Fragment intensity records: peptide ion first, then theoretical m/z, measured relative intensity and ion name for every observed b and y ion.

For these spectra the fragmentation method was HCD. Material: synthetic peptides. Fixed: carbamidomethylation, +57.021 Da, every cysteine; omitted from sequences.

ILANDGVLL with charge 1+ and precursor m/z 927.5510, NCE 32
227.1754 100 b2
245.1860 24 y2
298.2125 33 b3
412.2554 20 b4
527.2824 41 b5
584.3038 28 b6
630.3457 3 y6
683.3723 44 b7
701.3828 3 y7
796.4564 7 b8
814.4669 3 y8

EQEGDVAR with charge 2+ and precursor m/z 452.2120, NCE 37
175.1190 55 y1
246.1561 59 y2
258.1085 8 b2
345.2245 99 y3
460.2514 19 y4
517.2729 91 y5
646.3155 100 y6

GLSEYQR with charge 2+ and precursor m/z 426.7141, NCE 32
171.1128 18 b2
175.1190 14 y1
258.1448 3 b3
303.1775 7 y2
387.1874 1 b4
466.2408 41 y3
595.2834 20 y4
682.3155 100 y5

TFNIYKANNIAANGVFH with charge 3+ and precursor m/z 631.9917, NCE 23
156.0768 28 y1
249.1234 43 b2
303.1452 15 y2
322.6612 2 y6++
358.1797 4 y7++
363.1663 18 b3
414.7218 1 y8++
459.2350 8 y4
476.2504 10 b4
476.7480 1 b8++
533.7695 27 b9++
573.2780 20 y5
590.3115 13 b10++
625.8300 2 b11++
628.3307 9 y12++
639.3137 4 b5
644.3151 40 y6
709.8624 45 y13++
715.3522 100 y7
766.4044 20 y14++
767.4086 5 b6
823.4259 99 y15++
828.4363 6 y8
869.9492 3 b16++
952.4887 4 b8
1066.5316 24 b9
1127.5592 3 y11
1179.6157 1 b10